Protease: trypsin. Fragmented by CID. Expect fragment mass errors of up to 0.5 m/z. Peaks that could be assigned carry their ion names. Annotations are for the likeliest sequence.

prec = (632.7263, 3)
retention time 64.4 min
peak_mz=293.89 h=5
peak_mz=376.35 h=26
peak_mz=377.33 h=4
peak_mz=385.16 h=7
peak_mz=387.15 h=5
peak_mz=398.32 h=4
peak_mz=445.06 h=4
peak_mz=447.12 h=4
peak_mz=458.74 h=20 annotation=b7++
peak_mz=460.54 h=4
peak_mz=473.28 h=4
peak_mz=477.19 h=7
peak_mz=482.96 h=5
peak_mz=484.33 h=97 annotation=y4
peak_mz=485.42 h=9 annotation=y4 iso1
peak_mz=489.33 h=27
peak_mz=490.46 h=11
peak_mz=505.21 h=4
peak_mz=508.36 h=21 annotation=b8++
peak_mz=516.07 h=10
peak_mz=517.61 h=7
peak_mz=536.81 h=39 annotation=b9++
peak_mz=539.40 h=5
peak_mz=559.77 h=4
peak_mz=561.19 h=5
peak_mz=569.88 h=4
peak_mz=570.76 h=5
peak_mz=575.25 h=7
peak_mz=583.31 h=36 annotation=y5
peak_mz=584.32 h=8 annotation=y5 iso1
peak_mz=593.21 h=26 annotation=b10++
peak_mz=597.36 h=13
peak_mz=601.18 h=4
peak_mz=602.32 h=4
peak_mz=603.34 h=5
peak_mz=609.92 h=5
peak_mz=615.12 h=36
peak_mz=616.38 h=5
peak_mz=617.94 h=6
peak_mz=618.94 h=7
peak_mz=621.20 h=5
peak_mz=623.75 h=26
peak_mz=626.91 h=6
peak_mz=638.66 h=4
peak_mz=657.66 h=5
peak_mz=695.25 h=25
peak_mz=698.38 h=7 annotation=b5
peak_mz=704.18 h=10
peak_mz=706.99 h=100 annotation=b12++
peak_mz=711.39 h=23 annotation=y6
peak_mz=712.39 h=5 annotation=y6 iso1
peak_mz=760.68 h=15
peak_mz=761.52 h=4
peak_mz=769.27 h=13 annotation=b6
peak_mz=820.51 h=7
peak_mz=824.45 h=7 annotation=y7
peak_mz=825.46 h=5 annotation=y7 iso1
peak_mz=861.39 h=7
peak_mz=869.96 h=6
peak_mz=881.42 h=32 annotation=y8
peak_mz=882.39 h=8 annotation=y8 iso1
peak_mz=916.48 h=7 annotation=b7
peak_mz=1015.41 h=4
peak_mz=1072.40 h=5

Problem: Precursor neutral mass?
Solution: 1895.157 Da, the result of (m/z minus 1.00728) times 3.

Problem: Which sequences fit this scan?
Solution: (+229.16)-QGVALAFVGLQVPVLR
P(correct): 0.99

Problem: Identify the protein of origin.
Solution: Sodium-independent sulfate anion transporter (SLC26A11, Q86WA9), residues 542 to 557.

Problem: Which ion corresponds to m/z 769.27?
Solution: Assignment for m/z 769.27: b6, i.e. the first 6 residues (QGVALA), charge 1+.

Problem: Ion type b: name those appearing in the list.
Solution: b5, b6, b7, b8, b9, b10 and b12.

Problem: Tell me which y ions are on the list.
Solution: y4, y5, y6, y7 and y8.